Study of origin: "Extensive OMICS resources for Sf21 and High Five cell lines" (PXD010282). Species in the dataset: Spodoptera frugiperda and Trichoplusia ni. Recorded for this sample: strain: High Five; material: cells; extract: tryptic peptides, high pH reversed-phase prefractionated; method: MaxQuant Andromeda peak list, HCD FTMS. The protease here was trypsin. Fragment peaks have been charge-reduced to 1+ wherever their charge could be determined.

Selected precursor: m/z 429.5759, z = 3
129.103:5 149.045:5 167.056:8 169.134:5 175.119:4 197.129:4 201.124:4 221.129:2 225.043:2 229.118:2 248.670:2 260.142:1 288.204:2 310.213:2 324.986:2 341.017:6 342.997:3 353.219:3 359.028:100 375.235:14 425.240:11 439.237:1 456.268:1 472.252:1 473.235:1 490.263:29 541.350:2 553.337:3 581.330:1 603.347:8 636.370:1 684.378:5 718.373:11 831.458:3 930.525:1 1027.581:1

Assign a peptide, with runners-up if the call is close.
MKPVLDIDSLR, probability 0.99

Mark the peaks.
175.12 -> y1, 260.14 -> b2, 288.20 -> y2, 310.21 -> int(PVL), 375.24 -> y3, 425.24 -> int(PVLD), 439.24 -> b4-17, 456.27 -> b4, 472.25 -> y4-18, 473.24 -> y4-17, 490.26 -> y4, 603.35 -> y5, 684.38 -> b6, 718.37 -> y6, 831.46 -> y7, 930.53 -> y8, 1027.58 -> y9

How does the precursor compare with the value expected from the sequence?
Error -0.4 ppm vs. calculated m/z 429.5761.

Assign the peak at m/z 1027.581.
Ion: y9. m/z: 1027.581. Corresponds to the last 9 residues (PVLDIDSLR), charge 1+.

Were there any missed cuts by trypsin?
No, none.

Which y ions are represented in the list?
y1, y2, y3, y4, y5, y6, y7, y8 and y9.